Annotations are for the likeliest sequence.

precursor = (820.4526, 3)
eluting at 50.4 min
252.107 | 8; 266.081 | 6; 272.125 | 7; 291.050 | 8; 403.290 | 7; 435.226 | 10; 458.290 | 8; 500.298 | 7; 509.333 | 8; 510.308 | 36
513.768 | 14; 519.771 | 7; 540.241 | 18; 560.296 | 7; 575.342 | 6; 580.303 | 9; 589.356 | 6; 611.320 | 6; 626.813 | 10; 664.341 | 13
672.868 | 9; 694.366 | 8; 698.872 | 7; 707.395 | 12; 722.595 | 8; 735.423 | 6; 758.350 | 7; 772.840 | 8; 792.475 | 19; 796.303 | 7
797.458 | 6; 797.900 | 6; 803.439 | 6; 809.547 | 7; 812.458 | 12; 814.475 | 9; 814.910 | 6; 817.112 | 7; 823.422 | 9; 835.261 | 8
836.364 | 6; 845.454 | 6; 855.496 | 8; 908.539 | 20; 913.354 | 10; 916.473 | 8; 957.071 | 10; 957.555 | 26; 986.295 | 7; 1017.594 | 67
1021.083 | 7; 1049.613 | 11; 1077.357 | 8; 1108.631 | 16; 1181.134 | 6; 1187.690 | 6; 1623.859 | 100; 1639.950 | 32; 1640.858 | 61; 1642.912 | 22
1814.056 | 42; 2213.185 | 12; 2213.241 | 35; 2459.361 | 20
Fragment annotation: 792.475 y7 | 1017.594 y9 +PQ | 1187.690 y11 +AV | 1814.056 y17 | 957.071 y18^2 +V | 1021.083 y19^2 +Q | 2213.185 y21 +DG | 500.298 y9-H2O^2 | 855.496 y16-NH3^2 | 2459.361 p
Best candidate: VFDGQVSQGQLIAVPQGFSVVKR, probability 90%
PTMs: none
Calculated monoisotopic mass: 2458.3332 Da
Error: +1.1 ppm
Intensity explained: 22%
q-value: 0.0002
Observed mass: 2458.336 Da

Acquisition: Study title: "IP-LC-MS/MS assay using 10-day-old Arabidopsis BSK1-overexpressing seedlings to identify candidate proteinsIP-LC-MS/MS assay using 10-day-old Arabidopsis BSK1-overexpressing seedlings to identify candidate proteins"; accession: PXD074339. Sample source (organism): Arabidopsis thaliana. Sample conditions: material: seedlings; time: 10 days; extract: anti-GFP immunoprecipitation. Protease: trypsin. MS instrument: timsTOF Pro | fragmentation: CID.